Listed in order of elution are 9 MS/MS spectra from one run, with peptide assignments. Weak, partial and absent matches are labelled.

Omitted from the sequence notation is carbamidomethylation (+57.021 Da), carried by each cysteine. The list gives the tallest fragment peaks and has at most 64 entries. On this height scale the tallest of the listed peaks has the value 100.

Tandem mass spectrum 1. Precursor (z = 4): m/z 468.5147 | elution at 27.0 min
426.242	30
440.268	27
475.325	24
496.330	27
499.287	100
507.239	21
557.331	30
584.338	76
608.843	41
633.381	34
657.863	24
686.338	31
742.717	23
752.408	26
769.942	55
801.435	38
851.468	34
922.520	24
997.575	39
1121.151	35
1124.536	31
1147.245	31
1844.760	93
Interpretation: VAVSSLM(ox)AVGAVHHHLVK - fairly high
Monoisotopic mass: 1870.0247 Da
Precursor error: +2.7 ppm
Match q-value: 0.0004
Measured neutral mass: 1870.030 Da
Assignments: {"426.242": "b_5-H2O", "496.330": "y_4", "499.287": "y_9^2", "557.331": "b_6", "584.338": "y_11^2", "633.381": "y_5", "657.863": "y_12^2", "801.435": "y_15^2", "997.575": "y_9"}

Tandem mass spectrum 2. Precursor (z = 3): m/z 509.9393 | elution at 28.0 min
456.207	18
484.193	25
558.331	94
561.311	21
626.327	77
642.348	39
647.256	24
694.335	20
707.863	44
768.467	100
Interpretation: IYMSQHPLPTVNK - fairly high
Monoisotopic mass: 1526.7915 Da
Precursor error: +3.0 ppm
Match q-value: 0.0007
Measured neutral mass: 1526.796 Da
Assignments: {"558.331": "y_5", "626.327": "y_11^2", "707.863": "y_12^2", "768.467": "y_7"}

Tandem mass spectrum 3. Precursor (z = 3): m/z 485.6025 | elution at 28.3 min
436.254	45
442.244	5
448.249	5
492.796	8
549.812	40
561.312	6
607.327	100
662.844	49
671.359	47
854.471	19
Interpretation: LQDNIPGRPFAAR - high
Monoisotopic mass: 1453.7790 Da
Precursor error: +4.6 ppm
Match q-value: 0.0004
Measured neutral mass: 1453.786 Da
Assignments: {"436.254": "y_8^2", "492.796": "y_9^2", "549.812": "y_10^2", "561.312": "y_5", "607.327": "y_11^2", "662.844": "y_12-NH3^2", "671.359": "y_12^2", "854.471": "y_8-NH3"}

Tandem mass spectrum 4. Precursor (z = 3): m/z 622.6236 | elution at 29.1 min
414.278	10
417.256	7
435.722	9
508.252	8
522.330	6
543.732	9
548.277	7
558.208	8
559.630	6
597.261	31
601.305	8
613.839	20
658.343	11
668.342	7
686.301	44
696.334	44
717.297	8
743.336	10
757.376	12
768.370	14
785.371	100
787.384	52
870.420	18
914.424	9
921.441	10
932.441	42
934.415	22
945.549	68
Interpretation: KPESEDVFM(ox)EEDVAPK - fairly high
Monoisotopic mass: 1864.8401 Da
Precursor error: +4.8 ppm
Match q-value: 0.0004
Measured neutral mass: 1864.849 Da
Assignments: {"414.278": "y_4", "558.208": "PESED internal", "658.343": "y_6", "686.301": "b_6", "757.376": "a_7", "785.371": "b_7", "787.384": "y_7", "870.420": "y_8-CH4SO", "914.424": "b_8-H2O", "932.441": "b_8", "934.415": "y_8"}

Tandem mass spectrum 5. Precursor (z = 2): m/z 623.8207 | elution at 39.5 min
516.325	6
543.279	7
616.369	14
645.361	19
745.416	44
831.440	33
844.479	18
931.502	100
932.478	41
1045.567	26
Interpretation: EWSVENILEK - fairly high
Monoisotopic mass: 1245.6241 Da
Precursor error: +2.2 ppm
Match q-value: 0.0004
Source protein: Protein TIC 214 (TIC214, P56785)
Location: 458-467
Measured neutral mass: 1245.627 Da
Assignments: {"616.369": "y_5", "745.416": "y_6", "844.479": "y_7", "931.502": "y_8"}

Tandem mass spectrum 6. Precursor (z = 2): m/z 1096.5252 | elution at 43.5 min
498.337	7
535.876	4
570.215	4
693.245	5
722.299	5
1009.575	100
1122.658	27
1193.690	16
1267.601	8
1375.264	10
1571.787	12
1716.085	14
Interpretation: VYDDEDDFALPEGVEPLLR - low
Measured neutral mass: 2191.036 Da
Assignments: {"498.337": "y_4", "1009.575": "y_9", "1122.658": "y_10", "1193.690": "y_11"}

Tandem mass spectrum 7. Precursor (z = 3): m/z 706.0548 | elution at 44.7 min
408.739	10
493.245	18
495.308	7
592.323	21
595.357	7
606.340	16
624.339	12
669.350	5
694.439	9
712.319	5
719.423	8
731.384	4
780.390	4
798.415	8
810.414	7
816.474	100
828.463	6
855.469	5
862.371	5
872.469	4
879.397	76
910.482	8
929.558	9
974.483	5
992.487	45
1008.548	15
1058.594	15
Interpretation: EFIPQSGISVEIPINGIFR - fairly high
Monoisotopic mass: 2115.1364 Da
Precursor error: +2.9 ppm
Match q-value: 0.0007
Measured neutral mass: 2115.143 Da
Assignments: {"408.739": "y_7^2", "606.340": "y_5", "719.423": "y_6", "816.474": "y_7", "855.469": "y_16-NH3^2", "929.558": "y_8", "1058.594": "y_9"}

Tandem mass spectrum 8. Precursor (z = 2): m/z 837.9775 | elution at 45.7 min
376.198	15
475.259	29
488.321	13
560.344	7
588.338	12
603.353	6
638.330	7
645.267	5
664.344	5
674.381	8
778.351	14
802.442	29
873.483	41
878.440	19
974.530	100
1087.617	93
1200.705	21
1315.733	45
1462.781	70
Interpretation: IVFDILTAQADLLSR - high
Monoisotopic mass: 1673.9352 Da
Precursor error: +3.1 ppm
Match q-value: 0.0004
Measured neutral mass: 1673.940 Da
Assignments: {"475.259": "b_4", "488.321": "y_4", "560.344": "a_5", "588.338": "b_5", "603.353": "y_5", "674.381": "y_6", "802.442": "y_7", "873.483": "y_8", "974.530": "y_9", "1087.617": "y_10", "1200.705": "y_11", "1315.733": "y_12", "1462.781": "y_13"}

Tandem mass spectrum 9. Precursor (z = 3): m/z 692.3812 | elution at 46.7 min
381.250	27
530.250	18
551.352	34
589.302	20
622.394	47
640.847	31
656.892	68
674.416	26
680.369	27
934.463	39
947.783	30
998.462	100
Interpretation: APLVVAAIQTLGNM(ox)GESLFK - fairly high
Monoisotopic mass: 2074.1133 Da
Precursor error: +4.1 ppm
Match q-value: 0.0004
Measured neutral mass: 2074.122 Da
Assignments: {"381.250": "b_4", "551.352": "b_6", "622.394": "b_7", "680.369": "y_6", "934.463": "y_9-CH4SO", "998.462": "y_9"}

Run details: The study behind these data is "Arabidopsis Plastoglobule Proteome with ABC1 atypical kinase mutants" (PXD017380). Organism(s): Arabidopsis thaliana. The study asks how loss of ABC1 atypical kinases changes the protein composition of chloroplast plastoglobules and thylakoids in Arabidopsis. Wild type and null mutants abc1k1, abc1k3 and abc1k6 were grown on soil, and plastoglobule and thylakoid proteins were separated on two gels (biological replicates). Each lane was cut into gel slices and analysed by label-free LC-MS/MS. Recorded for this sample: strain: Col-0; time: 2.5 weeks growth; medium: soil, 16 hour photoperiod. Proteolysis: trypsin. The spectra were recorded on Q Exactive.